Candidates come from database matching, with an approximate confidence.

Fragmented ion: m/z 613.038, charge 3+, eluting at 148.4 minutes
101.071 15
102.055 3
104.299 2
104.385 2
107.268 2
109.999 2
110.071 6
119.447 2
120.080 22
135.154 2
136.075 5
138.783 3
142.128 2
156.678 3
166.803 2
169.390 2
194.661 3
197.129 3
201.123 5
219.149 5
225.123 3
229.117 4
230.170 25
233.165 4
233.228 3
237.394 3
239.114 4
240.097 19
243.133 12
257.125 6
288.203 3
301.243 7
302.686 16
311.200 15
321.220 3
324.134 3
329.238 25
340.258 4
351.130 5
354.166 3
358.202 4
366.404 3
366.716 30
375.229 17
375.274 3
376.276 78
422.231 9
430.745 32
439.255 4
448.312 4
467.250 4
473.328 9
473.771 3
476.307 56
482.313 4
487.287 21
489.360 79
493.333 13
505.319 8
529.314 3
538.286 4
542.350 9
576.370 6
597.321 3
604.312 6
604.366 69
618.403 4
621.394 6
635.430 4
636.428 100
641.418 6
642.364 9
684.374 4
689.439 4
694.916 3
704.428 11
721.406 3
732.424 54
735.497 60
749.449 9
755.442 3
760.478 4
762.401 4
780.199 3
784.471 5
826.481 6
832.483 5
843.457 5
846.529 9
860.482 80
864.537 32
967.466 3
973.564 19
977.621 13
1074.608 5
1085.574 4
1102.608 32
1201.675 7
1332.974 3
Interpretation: (tmt)-VFQQQLEVFLK(tmt)
Certainty: very strong
Elemental formula: C82[13C]8H143N17[15N]2O21
Calculated monoisotopic mass: 1836.0915 Da
Cleavages seen: 10 of 10
From protein: Betaine--homocysteine S-methyltransferase 1 (BHMT, A0ABI7YFE4)
Residues: 140-150
Species: Felis catus
Ions assigned: 101.071 [immonium Q]; 102.055 [immonium E]; 120.080 [immonium F]; 201.123 [EV-28 internal]; 225.123 [LE-18 internal]; 229.117 [EV internal]; 230.170 [tag ion]; 243.133 [LE internal]; 257.125 [QQ internal]; 301.243 [a1]; 329.238 [b1]; 376.276 [y1]; 448.312 [a2]; 476.307 [b2]; 489.360 [y2]; 576.370 [a3]; 604.366 [b3]; 636.428 [y3]; 704.428 [a4]; 732.424 [b4]; 735.497 [y4]; 832.483 [a5]; 843.457 [b5-17]; 846.529 [y5-18]; 860.482 [b5]; 864.537 [y5]; 973.564 [b6]; 977.621 [y6]; 1074.608 [a7]; 1085.574 [b7-17]; 1102.608 [b7]; 1201.675 [b8]

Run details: The analysed material came from Felis catus. Digestion of the proteins employed trypsin. Instrument: Orbitrap Fusion Lumos.